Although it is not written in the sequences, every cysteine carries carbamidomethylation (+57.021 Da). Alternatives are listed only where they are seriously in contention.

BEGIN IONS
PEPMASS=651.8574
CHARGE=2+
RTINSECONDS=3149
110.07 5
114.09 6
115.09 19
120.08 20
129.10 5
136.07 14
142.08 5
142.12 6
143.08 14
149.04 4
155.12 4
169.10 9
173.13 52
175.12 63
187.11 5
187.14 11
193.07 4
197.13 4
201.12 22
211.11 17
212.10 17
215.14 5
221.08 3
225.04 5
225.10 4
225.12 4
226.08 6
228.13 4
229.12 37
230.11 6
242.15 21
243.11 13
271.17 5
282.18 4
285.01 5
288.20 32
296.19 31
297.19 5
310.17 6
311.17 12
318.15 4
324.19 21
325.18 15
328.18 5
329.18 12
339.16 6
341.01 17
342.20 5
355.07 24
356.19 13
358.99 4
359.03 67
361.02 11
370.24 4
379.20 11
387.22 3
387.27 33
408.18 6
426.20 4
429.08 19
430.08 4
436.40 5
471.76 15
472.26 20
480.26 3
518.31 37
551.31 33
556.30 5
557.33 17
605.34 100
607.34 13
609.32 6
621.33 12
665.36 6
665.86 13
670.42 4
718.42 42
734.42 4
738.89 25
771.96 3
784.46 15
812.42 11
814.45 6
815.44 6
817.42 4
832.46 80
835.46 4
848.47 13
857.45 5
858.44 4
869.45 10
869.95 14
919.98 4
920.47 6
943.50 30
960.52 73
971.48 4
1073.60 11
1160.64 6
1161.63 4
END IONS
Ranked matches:
  [Carbamyl]-VSLQNLSMVLR, almost certain
Modified residues: carbamylation on the N-terminus
Formula: C55H99N17O17S
Mass error: -9.4 ppm
Matched intensity: 52%
Taxon: Homo sapiens
Neutral mass: 1301.700 Da
Residues whose order the peaks leave open: none
Fragment annotation:
a1+ 115.09
b1+ 143.08
int. SL-CO 173.13
y1+ 175.12
int. SL 201.12
b2-H2O+ 212.10
int. NL 228.13
b2+ 230.11
int. LQ 242.15
int. QN 243.11
y2-NH3+ 271.17
y2+ 288.20
int. SLQ-H2O 311.17
int. SMV 318.15
b3-H2O+ 325.18
int. SLQ 329.18
int. LQN 356.19
y3-NH3+ 370.24
y3+ 387.27
y8-H2O++ 471.76
y4+ 518.31
y5+ 605.34
y6+ 718.42
y7-H2O+ 814.45
y7-NH3+ 815.44
y7+ 832.46
y8-NH3+ 943.50
y8+ 960.52
y9+ 1073.60
y10+ 1160.64

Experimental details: Material from Homo sapiens was analysed. Enzymatic digestion was performed using trypsin. Fragmentation | HCD.